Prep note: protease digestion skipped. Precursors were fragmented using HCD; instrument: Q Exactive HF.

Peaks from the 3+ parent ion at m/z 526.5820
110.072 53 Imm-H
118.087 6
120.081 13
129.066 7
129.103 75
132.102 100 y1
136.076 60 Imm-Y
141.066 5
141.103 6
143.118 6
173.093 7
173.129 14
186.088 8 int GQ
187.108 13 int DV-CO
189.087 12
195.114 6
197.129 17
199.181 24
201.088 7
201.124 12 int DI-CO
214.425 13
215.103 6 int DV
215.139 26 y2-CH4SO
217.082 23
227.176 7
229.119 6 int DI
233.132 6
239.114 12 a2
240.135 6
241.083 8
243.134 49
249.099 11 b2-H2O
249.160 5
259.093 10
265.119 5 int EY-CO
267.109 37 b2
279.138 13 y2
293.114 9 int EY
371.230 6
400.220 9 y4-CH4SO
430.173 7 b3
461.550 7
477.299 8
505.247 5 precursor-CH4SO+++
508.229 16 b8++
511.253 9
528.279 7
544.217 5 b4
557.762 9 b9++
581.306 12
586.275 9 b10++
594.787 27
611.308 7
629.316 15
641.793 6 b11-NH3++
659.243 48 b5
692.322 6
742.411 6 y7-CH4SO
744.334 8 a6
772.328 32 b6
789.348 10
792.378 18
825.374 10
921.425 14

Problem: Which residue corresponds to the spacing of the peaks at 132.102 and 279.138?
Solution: Measured gap 147.036 versus residue mass 147.035: a match to methionine (M) with oxidation.

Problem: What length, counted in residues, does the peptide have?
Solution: 13 residues.

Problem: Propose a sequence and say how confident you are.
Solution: HEYNDIKDVGQM[Oxidation]L
Chance of being right: 99%

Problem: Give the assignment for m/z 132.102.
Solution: You are looking at y1 at m/z 132.102, which corresponds to the last residue (L), charge 1+.

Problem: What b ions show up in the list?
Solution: b2, b3, b4, b5, b6, b8, b9 and b10.

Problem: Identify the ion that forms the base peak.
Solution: m/z 132.102 represents y1, namely the last residue (L), charge 1+.

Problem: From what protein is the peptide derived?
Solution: DNA repair protein SWI5 homolog (SWI5, Q1ZZU3), residues 198 to 210.